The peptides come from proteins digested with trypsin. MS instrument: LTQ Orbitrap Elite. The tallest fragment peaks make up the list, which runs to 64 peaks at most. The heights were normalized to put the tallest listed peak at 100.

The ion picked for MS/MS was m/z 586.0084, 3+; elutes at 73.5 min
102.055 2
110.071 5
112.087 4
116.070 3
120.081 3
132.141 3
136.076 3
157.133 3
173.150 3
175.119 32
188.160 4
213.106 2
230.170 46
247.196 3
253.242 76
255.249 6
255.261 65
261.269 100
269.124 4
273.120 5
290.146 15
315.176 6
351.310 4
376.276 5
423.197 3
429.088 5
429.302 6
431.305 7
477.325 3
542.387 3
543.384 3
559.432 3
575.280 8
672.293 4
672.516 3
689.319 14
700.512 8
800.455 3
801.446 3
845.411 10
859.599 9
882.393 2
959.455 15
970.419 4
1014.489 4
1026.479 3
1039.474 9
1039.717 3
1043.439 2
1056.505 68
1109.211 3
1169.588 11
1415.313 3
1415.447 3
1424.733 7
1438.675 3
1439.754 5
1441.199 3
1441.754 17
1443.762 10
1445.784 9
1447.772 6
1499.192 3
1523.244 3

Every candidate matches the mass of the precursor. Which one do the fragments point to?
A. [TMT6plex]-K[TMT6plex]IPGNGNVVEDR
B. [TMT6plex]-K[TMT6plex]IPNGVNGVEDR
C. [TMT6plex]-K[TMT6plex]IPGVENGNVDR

B, sequence [TMT6plex]-K[TMT6plex]IPNGVNGVEDR. Tally of matched b and y ions: 6 for A, 9 for B and 7 for C.

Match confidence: 0.99
Peak annotations: E immonium (102.055) | R-NH3 immonium (112.087) | y1 (175.119) | whole tag (230.170) | internal-PNG (269.124) | y2-NH3 (273.120) | y2 (290.146) | a1 (559.432) | y5 (575.280) | y6-NH3 (672.293) | a2 (672.516) | y6 (689.319) | b2 (700.512) | y8 (845.411) | y9 (959.455) | y10-NH3 (1039.474) | y10 (1056.505) | y11 (1169.588)